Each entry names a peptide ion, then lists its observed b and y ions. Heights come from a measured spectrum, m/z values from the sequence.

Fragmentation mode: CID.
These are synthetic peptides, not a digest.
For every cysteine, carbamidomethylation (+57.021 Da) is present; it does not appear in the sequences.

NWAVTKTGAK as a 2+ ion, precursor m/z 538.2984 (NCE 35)
218.150 | 1 (y2)
275.171 | 3 (y3)
301.130 | 44 (b2)
303.184 | 1 (y6++)
372.167 | 46 (b3)
376.219 | 12 (y4)
388.237 | 6 (y8++)
401.216 | 1 (b7++)
429.727 | 1 (b8++)
465.246 | 1 (b9++)
471.235 | 12 (b4)
481.277 | 16 (y9++)
504.314 | 10 (y5)
572.283 | 3 (b5)
605.362 | 47 (y6)
700.378 | 1 (b6)
704.430 | 64 (y7)
775.467 | 100 (y8)
801.425 | 3 (b7)
858.447 | 1 (b8)
929.484 | 8 (b9)
961.547 | 1 (y9)

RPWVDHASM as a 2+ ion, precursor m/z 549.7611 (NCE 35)
223.097 | 1 (y4++)
237.090 | 24 (y2)
254.161 | 11 (b2)
270.158 | 3 (b4++)
308.127 | 3 (y3)
327.672 | 1 (b5++)
330.145 | 1 (y6++)
396.201 | 92 (b6++)
423.184 | 4 (y7++)
431.720 | 100 (b7++)
440.240 | 2 (b3)
445.186 | 8 (y4)
471.711 | 2 (y8++)
475.236 | 85 (b8++)
539.309 | 7 (b4)
560.213 | 3 (y5)
654.336 | 21 (b5)
659.282 | 1 (y6)
791.395 | 22 (b6)
845.361 | 8 (y7)
862.432 | 48 (b7)
942.414 | 2 (y8)
949.464 | 1 (b8)

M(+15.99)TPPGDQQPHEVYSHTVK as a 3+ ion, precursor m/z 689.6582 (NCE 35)
249.090 | 7 (b2)
346.143 | 1 (b3)
347.229 | 1 (y3)
367.695 | 1 (y6++)
443.196 | 1 (b4)
481.751 | 1 (y8++)
484.288 | 1 (y4)
500.217 | 1 (b5)
553.240 | 1 (b10++)
598.807 | 3 (y10++)
615.244 | 1 (b6)
617.761 | 1 (b11++)
662.836 | 37 (y11++)
667.296 | 1 (b12++)
726.865 | 6 (y12++)
734.383 | 1 (y6)
743.303 | 1 (b7)
748.827 | 1 (b13++)
784.379 | 1 (y13++)
812.889 | 3 (y14++)
833.452 | 1 (y7)
871.361 | 1 (b8)
909.942 | 100 (y16++)
911.397 | 30 (b16++)
960.466 | 1 (y17++)
960.931 | 1 (b17++)
962.494 | 1 (y8)
1105.473 | 1 (b10)
1452.723 | 1 (y12)

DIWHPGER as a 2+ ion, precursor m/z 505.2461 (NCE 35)
175.119 | 6 (y1)
229.118 | 4 (b2)
298.151 | 10 (y5++)
304.162 | 1 (y2)
325.158 | 1 (b5++)
353.669 | 1 (b6++)
361.183 | 3 (y3)
391.191 | 74 (y6++)
415.198 | 5 (b3)
447.733 | 17 (y7++)
458.236 | 100 (y4)
552.257 | 35 (b4)
595.295 | 46 (y5)
649.309 | 1 (b5)
706.331 | 1 (b6)
781.374 | 24 (y6)
835.373 | 13 (b7)
894.458 | 1 (y7)

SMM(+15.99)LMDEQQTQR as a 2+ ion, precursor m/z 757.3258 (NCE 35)
219.080 | 1 (b2)
303.178 | 9 (y2)
366.115 | 13 (b3)
395.196 | 1 (y6++)
404.225 | 36 (y3)
479.199 | 17 (b4)
518.230 | 3 (y8++)
532.284 | 35 (y4)
574.772 | 1 (y9++)
610.240 | 23 (b5)
648.290 | 65 (y10++)
660.342 | 38 (y5)
713.810 | 4 (y11++)
725.267 | 34 (b6)
789.385 | 36 (y6)
854.309 | 15 (b7)
904.412 | 100 (y7)
982.368 | 17 (b8)
1035.452 | 53 (y8)
1110.426 | 24 (b9)
1148.536 | 28 (y9)
1211.474 | 10 (b10)
1295.572 | 4 (y10)
1339.533 | 11 (b11)

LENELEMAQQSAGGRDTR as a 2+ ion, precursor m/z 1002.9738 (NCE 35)
357.177 | 2 (b3)
391.194 | 2 (y3)
486.219 | 2 (b4)
538.266 | 1 (y10++)
547.295 | 1 (y4)
573.784 | 2 (y11++)
599.304 | 1 (b5)
604.316 | 1 (y5)
639.304 | 11 (y12++)
661.338 | 2 (y6)
703.826 | 1 (y13++)
728.346 | 2 (b6)
732.375 | 1 (y7)
760.368 | 15 (y14++)
807.881 | 1 (b15++)
819.407 | 3 (y8)
824.889 | 2 (y15++)
859.387 | 3 (b7)
865.394 | 2 (b16++)
881.910 | 39 (y16++)
915.918 | 1 (b17++)
930.424 | 9 (b8)
946.432 | 3 (y17++)
947.465 | 3 (y9)
1058.482 | 7 (b9)
1075.524 | 2 (y10)
1146.561 | 1 (y11)
1186.541 | 2 (b10)
1277.602 | 3 (y12)
1344.610 | 1 (b12)
1401.631 | 1 (b13)
1406.644 | 1 (y13)
1458.653 | 1 (b14)
1614.754 | 3 (b15)
1648.771 | 1 (y15)
1729.781 | 100 (b16)
1762.814 | 1 (y16)
1830.829 | 2 (b17)

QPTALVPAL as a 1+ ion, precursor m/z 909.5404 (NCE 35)
300.192 | 2 (y3)
327.166 | 1 (b3)
398.203 | 1 (b4)
399.260 | 2 (y4)
511.287 | 8 (b5)
512.344 | 1 (y5)
583.381 | 1 (y6)
610.356 | 100 (b6)
684.429 | 1 (y7)
707.409 | 1 (b7)
778.446 | 6 (b8)
781.482 | 1 (y8)

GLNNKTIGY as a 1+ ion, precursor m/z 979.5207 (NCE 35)
285.156 | 1 (b3)
352.187 | 1 (y3)
399.199 | 6 (b4)
453.234 | 1 (y4)
527.294 | 15 (b5)
581.329 | 5 (y5)
628.341 | 33 (b6)
695.372 | 6 (y6)
741.425 | 100 (b7)
798.447 | 28 (b8)
809.415 | 7 (y7)
922.499 | 1 (y8)

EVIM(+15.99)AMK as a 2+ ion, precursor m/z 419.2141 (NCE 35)
147.113 | 72 (y1)
229.118 | 17 (b2)
248.617 | 3 (y4++)
278.153 | 26 (y2)
305.159 | 65 (y5++)
342.202 | 6 (b3)
349.190 | 82 (y3)
489.238 | 3 (b4)
496.226 | 93 (y4)
560.275 | 6 (b5)
609.310 | 100 (y5)
691.315 | 19 (b6)
708.378 | 7 (y6)

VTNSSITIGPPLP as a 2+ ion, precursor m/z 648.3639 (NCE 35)
201.123 | 1 (b2)
229.155 | 1 (y2)
315.166 | 1 (b3)
326.207 | 2 (y3)
402.198 | 1 (b4)
423.260 | 14 (y4)
480.282 | 100 (y5)
489.230 | 2 (b5)
593.366 | 13 (y6)
602.314 | 46 (b6)
694.413 | 72 (y7)
703.362 | 7 (b7)
807.497 | 4 (y8)
816.446 | 89 (b8)
873.468 | 14 (b9)
894.529 | 2 (y9)
970.520 | 1 (b10)
981.562 | 1 (y10)
1067.573 | 1 (b11)
1095.604 | 1 (y11)
1180.657 | 25 (b12)
1196.652 | 1 (y12)